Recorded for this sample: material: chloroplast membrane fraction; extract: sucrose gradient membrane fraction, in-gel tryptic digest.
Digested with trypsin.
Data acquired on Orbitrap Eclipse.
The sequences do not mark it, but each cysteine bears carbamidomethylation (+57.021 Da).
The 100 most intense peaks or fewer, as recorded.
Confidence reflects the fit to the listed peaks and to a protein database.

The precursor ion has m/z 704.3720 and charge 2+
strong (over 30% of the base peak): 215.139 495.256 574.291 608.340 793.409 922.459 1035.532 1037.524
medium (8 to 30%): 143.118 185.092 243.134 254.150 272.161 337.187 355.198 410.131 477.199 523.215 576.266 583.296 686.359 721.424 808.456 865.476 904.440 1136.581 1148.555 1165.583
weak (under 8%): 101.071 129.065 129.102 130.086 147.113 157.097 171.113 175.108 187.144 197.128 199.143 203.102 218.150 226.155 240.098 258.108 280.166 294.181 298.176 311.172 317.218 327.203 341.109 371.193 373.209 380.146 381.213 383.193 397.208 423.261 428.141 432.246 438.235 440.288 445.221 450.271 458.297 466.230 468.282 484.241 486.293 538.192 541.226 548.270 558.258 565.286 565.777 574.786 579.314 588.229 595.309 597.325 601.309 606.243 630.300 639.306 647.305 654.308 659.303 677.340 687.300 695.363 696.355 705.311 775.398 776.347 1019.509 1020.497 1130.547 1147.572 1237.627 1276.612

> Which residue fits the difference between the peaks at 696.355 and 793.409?
For a gap of 97.054, the match is proline (P), with residue mass 97.053.

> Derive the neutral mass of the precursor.
First m/z − 1.00728, then × 2: 1406.729 Da.

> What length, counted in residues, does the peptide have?
The peptide has 13 residues.

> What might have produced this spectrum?
GLTTIEPTYDVAK
Match probability: 99%

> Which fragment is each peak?
- y1, 147.11
- y2, 218.15
- y3, 317.22
- y4, 432.25
- y5, 595.31
- y6, 696.36
- y7, 793.41
- y7^2+, 397.21
- y8, 922.46
- y9, 1035.53
- y10, 1136.58
- y11, 1237.63
- b2, 171.11
- b3, 272.16
- b4, 373.21
- b5, 486.29
- y1-H2O, 129.10
- y1-NH3, 130.09
- y7-H2O, 775.40
- y8-H2O, 904.44
- b3-H2O, 254.15
- b4-H2O, 355.20
- b5-H2O, 468.28
- b6-H2O, 597.33
- a2, 143.12
- a5, 458.30
- precursor-H2O^2+, 695.36
- int. TYD, 380.15
- int. PTYD, 477.20
- int. PTYDV, 576.27
- int. PTYDVA, 647.31

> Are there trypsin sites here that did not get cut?
Missed sites: 0.

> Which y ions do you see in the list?
y1, y2, y3, y4, y5, y6, y7, y8, y9, y10 and y11.

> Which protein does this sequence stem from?
Outer envelope pore protein 24, chloroplastic (OEP24, O49929, Pisum sativum), residues 132 to 144.

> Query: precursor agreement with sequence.
m/z calculated: 704.3719. Resulting error: +0.1 ppm.